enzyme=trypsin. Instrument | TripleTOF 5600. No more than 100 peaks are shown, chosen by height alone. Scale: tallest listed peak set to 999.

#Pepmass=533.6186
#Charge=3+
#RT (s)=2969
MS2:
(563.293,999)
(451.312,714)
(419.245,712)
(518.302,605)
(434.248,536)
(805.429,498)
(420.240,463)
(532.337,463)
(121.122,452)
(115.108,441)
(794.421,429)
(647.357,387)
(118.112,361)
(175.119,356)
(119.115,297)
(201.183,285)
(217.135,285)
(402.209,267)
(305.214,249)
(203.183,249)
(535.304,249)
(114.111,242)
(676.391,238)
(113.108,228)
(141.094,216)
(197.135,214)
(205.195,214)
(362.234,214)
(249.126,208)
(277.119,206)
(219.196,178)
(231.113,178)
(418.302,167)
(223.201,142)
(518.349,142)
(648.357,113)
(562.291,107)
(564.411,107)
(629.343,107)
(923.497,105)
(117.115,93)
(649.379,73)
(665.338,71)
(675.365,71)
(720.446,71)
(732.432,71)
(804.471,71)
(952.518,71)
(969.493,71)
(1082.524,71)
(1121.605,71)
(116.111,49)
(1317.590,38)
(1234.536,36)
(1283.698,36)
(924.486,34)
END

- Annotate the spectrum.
  175.119	y1+
419.245	y3+
518.302	y4+
647.357	y5+
794.421	y6+
434.248	b1+
563.293	b2+
676.391	b3+
805.429	b4+
402.209	y3-NH3+
629.343	y5-H2O+
535.304	a2+
249.126	EF-CO internal
277.119	EF internal
305.214	cleaved tag
113.108	reporter ion
114.111	reporter ion
115.108	reporter ion
116.111	reporter ion
117.115	reporter ion
118.112	reporter ion
119.115	reporter ion
121.122	reporter ion
648.357	y5+ isotope

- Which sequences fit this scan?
  (+304.21)-EELEFEVPFR
ID confidence: 99%
Other possibilities: none

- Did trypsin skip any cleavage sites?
  The peptide contains none.